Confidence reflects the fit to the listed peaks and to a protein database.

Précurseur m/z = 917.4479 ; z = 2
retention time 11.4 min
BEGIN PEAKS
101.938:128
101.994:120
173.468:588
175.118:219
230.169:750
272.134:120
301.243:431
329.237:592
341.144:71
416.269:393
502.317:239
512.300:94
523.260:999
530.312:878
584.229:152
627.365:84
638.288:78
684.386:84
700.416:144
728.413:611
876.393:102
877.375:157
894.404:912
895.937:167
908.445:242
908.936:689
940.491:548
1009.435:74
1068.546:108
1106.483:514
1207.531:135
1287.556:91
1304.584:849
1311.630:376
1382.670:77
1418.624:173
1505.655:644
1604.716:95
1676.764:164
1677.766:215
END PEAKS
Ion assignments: y1 +R = 175.118; y4 +AYN = 523.260; y5 +D = 638.288; y7 +QQ = 894.404; y8 +D = 1009.435; y9 +P = 1106.483; y10 +T = 1207.531; y11 +P = 1304.584; y12 +N = 1418.624; y13 +S = 1505.655; b1 +[+229.1629]-V = 329.237; b2 +S = 416.269; b3 +N = 530.312; b4 +P = 627.365; b5 +T = 728.413; b7 +PD = 940.491; b8 +Q = 1068.546; b10 +QD = 1311.630; b11 +A = 1382.670; y2-NH3 = 272.134; y7-H2O = 876.393; y7-NH3 = 877.375; y11-NH3 = 1287.556; b3-H2O = 512.300; a1 = 301.243; a3 = 502.317; a5 = 700.416; parent-H2O++ = 908.445; parent-NH3++ = 908.936; PDQ internal = 341.144; PDQQD internal = 584.229; cleaved tag = 230.169
Rank 1: [+229.1629]-VSNPTPDQQDAYNR
Certainty: confident
Formula: C74[13C]4H121N22[15N]O28
Precursor error: -2.4 ppm
Bonds covered: 12 of 13
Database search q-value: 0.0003
From protein: Ricin B lectin (CTHT_0064180, G0SEL6)
Position in protein: 28-41
Species: Chaetomium thermophilum
Residues the ladder does not order: Y12-N13

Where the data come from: The material is from Thermochaetoides thermophila. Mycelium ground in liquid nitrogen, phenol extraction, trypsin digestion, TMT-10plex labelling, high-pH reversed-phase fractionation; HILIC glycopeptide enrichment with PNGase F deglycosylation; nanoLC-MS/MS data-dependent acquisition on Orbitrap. Recorded for this sample: strain: CGMCC 3.17990; material: mycelium; medium: CCM medium; time: 3 days growth; temperature: 30, 50 and 55 °C mixed in one TMT set; fraction: 6. The sample was digested using trypsin. Which instrument and fragmentation? Q Exactive Plus and HCD.